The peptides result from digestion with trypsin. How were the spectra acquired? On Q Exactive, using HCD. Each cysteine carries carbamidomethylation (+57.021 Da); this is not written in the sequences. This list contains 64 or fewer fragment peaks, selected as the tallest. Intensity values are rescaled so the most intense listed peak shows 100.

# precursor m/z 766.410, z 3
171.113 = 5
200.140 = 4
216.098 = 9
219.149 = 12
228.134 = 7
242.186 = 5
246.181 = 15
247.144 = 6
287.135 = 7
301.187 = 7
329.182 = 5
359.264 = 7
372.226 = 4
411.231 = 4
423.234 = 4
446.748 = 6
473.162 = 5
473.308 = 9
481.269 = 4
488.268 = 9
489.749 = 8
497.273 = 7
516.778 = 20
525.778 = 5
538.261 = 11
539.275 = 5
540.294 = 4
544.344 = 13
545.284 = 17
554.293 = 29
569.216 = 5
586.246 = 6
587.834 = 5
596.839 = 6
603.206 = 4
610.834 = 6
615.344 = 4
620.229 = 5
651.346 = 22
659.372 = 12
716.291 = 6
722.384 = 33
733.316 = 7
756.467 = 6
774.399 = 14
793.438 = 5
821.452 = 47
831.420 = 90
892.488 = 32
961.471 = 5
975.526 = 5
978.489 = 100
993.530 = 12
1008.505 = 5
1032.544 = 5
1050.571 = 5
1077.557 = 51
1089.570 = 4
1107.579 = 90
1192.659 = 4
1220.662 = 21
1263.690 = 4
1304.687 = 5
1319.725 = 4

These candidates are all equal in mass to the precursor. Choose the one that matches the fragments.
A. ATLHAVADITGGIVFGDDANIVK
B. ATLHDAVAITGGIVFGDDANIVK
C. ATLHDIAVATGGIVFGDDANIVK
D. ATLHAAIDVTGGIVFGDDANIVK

C. How many b and y ions does each candidate match? 24 for A, 25 for B, 27 for C and 24 for D.

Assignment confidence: 99%
Labelled peaks: {"internal-AV": 171.113, "internal-NI-CO": 200.140, "internal-TGG": 216.098, "internal-VF-CO": 219.149, "internal-NI": 228.134, "y2+": 246.181, "internal-VF": 247.144, "internal-ATGG": 287.135, "internal-VATG": 329.182, "y3+": 359.264, "b8++": 411.231, "b4+": 423.234, "b9++": 446.748, "y4+": 473.308, "b10-H2O++": 488.268, "y9++": 489.749, "b10++": 497.273, "b11-H2O++": 516.778, "b11++": 525.778, "b5+": 538.261, "y5+": 544.344, "b12-H2O++": 545.284, "b12++": 554.293, "b13++": 610.834, "b6+": 651.346, "y6+": 659.372, "b7+": 722.384, "y7+": 774.399, "b8+": 821.452, "y8+": 831.420, "b9+": 892.488, "b10-H2O+": 975.526, "y9+": 978.489, "b10+": 993.530, "b11-H2O+": 1032.544, "y10+": 1077.557, "b12-H2O+": 1089.570, "b12+": 1107.579, "b13+": 1220.662, "y13+": 1304.687, "b14+": 1319.725}